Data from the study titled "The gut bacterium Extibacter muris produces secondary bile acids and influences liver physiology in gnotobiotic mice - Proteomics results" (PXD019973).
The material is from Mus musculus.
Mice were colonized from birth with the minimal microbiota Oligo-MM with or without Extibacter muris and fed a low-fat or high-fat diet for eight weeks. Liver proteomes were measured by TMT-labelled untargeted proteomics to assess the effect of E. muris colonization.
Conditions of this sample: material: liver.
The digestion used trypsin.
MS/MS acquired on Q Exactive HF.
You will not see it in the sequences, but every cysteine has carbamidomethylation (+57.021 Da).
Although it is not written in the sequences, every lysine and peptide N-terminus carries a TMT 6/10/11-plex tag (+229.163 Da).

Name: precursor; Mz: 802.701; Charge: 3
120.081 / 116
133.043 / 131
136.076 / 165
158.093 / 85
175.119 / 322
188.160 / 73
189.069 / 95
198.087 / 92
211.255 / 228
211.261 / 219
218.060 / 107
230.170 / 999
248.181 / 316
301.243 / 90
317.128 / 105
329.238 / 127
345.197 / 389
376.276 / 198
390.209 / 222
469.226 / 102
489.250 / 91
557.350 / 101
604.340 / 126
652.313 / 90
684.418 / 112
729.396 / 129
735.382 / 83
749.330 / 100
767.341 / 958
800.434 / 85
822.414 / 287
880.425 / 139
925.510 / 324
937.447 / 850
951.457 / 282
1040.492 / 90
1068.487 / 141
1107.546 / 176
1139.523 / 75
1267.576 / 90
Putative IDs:
* N(deam)GSYDIGMACGVESMTLSQR - 99%
Modifications: deamidation on N1
Intensity explained: 73%
Bonds covered: 15 of 19
Protein: 3-ketoacyl-CoA thiolase B, peroxisomal (Acaa1b, Q8VCH0)
Position in protein: 139-158
Organism: Mus musculus
Order not shown by the fragments: G2-S3, G11-V12, T16-L17, S18-Q19
Labelled peaks: 133.043 (Imm-C(cam)); 136.076 (Imm-Y); 158.093 (y_1-NH3+); 175.119 (y_1+); 189.069 (int GM); 218.060 (int CG); 230.170 (cleaved tag); 317.128 (int CGV); 345.197 (b_1+); 390.209 (y_3+); 489.250 (b_3+); 604.340 (y_5+); 652.313 (b_4+); 735.382 (y_6+); 749.330 (b_5-H2O+); 767.341 (b_5+); 822.414 (y_7+); 880.425 (b_6+); 937.447 (b_7+); 951.457 (y_8+); 1040.492 (a_8+); 1068.487 (b_8+); 1107.546 (y_10+); 1139.523 (b_9+); 1267.576 (y_11+)